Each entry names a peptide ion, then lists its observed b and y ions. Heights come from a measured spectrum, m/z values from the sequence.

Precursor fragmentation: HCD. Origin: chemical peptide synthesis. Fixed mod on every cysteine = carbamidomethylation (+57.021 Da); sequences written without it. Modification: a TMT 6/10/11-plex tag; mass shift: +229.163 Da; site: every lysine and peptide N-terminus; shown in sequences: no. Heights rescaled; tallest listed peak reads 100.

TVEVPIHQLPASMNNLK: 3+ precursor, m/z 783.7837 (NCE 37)
331.22 : 8% b1
376.28 : 50% y1
430.29 : 16% b2
489.36 : 13% y2
503.30 : 45% b7(2+)
552.31 : 5% y8(2+)
559.33 : 46% b3
567.33 : 49% b8(2+)
603.40 : 11% y3
623.87 : 7% b9(2+)
658.40 : 83% b4
717.45 : 16% y4
751.43 : 9% b12(2+)
755.45 : 30% b5
848.49 : 11% y5
868.53 : 100% b6
935.52 : 16% y6
1005.59 : 9% b7
1006.56 : 13% y7
1103.61 : 72% y8
1133.65 : 3% b8
1216.69 : 12% y9
1344.75 : 5% y10

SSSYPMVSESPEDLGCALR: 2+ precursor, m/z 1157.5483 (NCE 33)
175.12 : 19% y1
288.20 : 3% y2
317.20 : 20% b1
359.24 : 4% y3
404.23 : 19% b2
491.27 : 54% b3
519.27 : 2% y4
559.27 : 2% y10(2+)
576.29 : 10% y5
654.33 : 100% b4
689.38 : 99% y6
751.38 : 6% b5
804.40 : 12% y7
830.89 : 3% y15(2+)
882.42 : 25% b6
912.42 : 1% y16(2+)
933.45 : 2% y8
981.49 : 30% b7
1030.50 : 18% y9
1068.52 : 8% b8
1117.53 : 27% y10
1197.57 : 13% b9
1246.57 : 6% y11
1284.60 : 10% b10
1333.61 : 23% y12
1432.67 : 7% y13
1510.69 : 3% b12
1563.71 : 2% y14
1625.72 : 13% b13
1660.77 : 23% y15
1823.83 : 2% y16

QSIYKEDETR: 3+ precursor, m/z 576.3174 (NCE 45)
175.12 : 83% y1
276.17 : 100% y2
358.23 : 40% b1
405.21 : 51% y3
445.26 : 49% b2
520.24 : 18% y4
539.84 : 9% b5(2+)
558.34 : 33% b3
585.30 : 4% y7(2+)
604.36 : 4% b6(2+)
649.28 : 10% y5
661.87 : 26% b7(2+)
685.36 : 5% y9(2+)
721.41 : 19% b4
726.39 : 4% b8(2+)
776.92 : 5% b9(2+)
1006.54 : 3% y6
1169.60 : 8% y7
1369.72 : 4% y9

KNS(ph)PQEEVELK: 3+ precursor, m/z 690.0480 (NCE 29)
294.22 : 16% b1(2+)
351.24 : 28% b2(2+)
376.28 : 78% y1
434.74 : 64% b3(2+)
489.36 : 65% y2
547.29 : 44% b5(2+)
587.43 : 10% b1
600.84 : 27% y8(2+)
611.82 : 39% b6(2+)
618.40 : 63% y3
676.34 : 57% b7(2+)
701.47 : 12% b2
717.47 : 52% y4
725.87 : 19% b8(2+)
790.39 : 20% b9(2+)
846.51 : 39% y5
846.93 : 4% b10(2+)
975.56 : 45% y6
1200.67 : 100% y8
1222.62 : 51% b6

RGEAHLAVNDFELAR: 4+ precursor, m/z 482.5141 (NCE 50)
175.12 : 37% y1
193.64 : 1% b1(2+)
222.15 : 2% b2(2+)
246.16 : 13% y2
260.82 : 2% b5(3+)
286.67 : 35% b3(2+)
322.19 : 22% b4(2+)
359.24 : 18% y3
386.27 : 4% b1
390.72 : 100% b5(2+)
443.29 : 2% b2
447.26 : 14% b6(2+)
482.78 : 6% b7(2+)
488.28 : 16% y4
572.34 : 21% b3
635.35 : 8% y5
643.37 : 30% b4
750.38 : 3% y6
780.43 : 15% b5
864.42 : 2% y7

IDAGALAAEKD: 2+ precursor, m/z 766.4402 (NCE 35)
343.25 : 42% b1
458.28 : 100% b2
491.30 : 40% y2
529.32 : 21% b3
586.34 : 29% b4
620.35 : 19% y3
657.38 : 46% b5
691.38 : 28% y4
699.92 : 24% b10(2+)
762.42 : 31% y5
770.46 : 35% b6
841.50 : 27% b7
875.50 : 17% y6
912.54 : 15% b8
946.54 : 7% y7
1003.56 : 14% y8
1041.58 : 16% b9
1074.60 : 26% y9
1189.63 : 23% y10

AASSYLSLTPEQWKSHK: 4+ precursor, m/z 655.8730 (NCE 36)
301.21 : 6% b1
372.24 : 6% b2
376.28 : 50% y1
459.28 : 9% b3
479.32 : 12% y4(2+)
499.96 : 21% y8(3+)
513.33 : 12% y2
533.64 : 6% y9(3+)
546.31 : 47% b4
572.36 : 18% y5(2+)
600.37 : 18% y3
636.38 : 21% y6(2+)
700.91 : 12% y7(2+)
709.37 : 68% b5
749.43 : 100% y8(2+)
799.96 : 21% y9(2+)
856.50 : 6% y10(2+)
900.01 : 9% y11(2+)
909.49 : 21% b7
957.62 : 3% y4

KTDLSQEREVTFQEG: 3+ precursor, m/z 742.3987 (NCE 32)
205.08 : 4% y2
294.22 : 9% b1(2+)
333.14 : 7% y3
344.74 : 4% b2(2+)
402.26 : 100% b3(2+)
458.80 : 4% b4(2+)
502.31 : 8% b5(2+)
566.34 : 12% b6(2+)
587.43 : 9% b1
630.86 : 12% b7(2+)
708.91 : 4% b8(2+)
773.44 : 10% b9(2+)
803.50 : 11% b3
822.97 : 14% b10(2+)
873.49 : 29% b11(2+)
947.03 : 29% b12(2+)
1011.06 : 26% b13(2+)
1309.60 : 5% y11
1422.69 : 8% y12

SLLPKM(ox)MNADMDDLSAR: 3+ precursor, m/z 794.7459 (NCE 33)
175.12 : 30% y1
317.20 : 20% b1
430.29 : 30% b2
446.27 : 100% y4
499.34 : 20% b5(2+)
543.37 : 60% b3
561.30 : 50% y5
730.92 : 10% b9(2+)
788.44 : 30% b10(2+)
807.37 : 40% y7
911.47 : 20% b12(2+)
920.43 : 20% y14(2+)
968.98 : 30% b13(2+)

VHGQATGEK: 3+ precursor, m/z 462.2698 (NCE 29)
233.65 : 7% b2(2+)
262.16 : 7% b3(2+)
326.19 : 100% b4(2+)
329.24 : 3% b1
332.20 : 6% y4(2+)
361.71 : 49% b5(2+)
376.28 : 24% y1
412.23 : 11% b6(2+)
431.75 : 6% y6(2+)
440.75 : 7% b7(2+)
466.30 : 21% b2
505.32 : 18% y2
523.32 : 15% b3
562.34 : 69% y3
651.38 : 14% b4
663.39 : 45% y4
722.41 : 6% b5
734.42 : 23% y5

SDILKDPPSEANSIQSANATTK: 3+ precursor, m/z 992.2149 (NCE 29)
376.28 : 6% y1
432.23 : 8% b2
477.32 : 6% y2
508.33 : 3% b5(2+)
545.31 : 3% b3
565.84 : 100% b6(2+)
578.37 : 7% y3
614.37 : 2% b7(2+)
649.41 : 7% y4
658.40 : 3% b4
706.41 : 2% b9(2+)
763.45 : 10% y5
770.93 : 6% b10(2+)
806.45 : 5% b11(2+)
834.49 : 7% y6
863.47 : 7% b12(2+)
906.99 : 10% b13(2+)
921.52 : 14% y7
922.98 : 6% y16(2+)
963.53 : 6% b14(2+)
1015.66 : 3% b5
1027.56 : 7% b15(2+)
1049.58 : 13% y8
1071.08 : 2% b16(2+)
1106.60 : 2% b17(2+)
1130.68 : 31% b6
1162.66 : 3% y9
1163.62 : 3% b18(2+)
1249.69 : 4% y10
1272.21 : 1% y20(2+)
1363.74 : 3% y11
1434.78 : 2% y12
1563.82 : 1% y13
1650.85 : 1% y14
1747.90 : 1% y15
1844.96 : 15% y16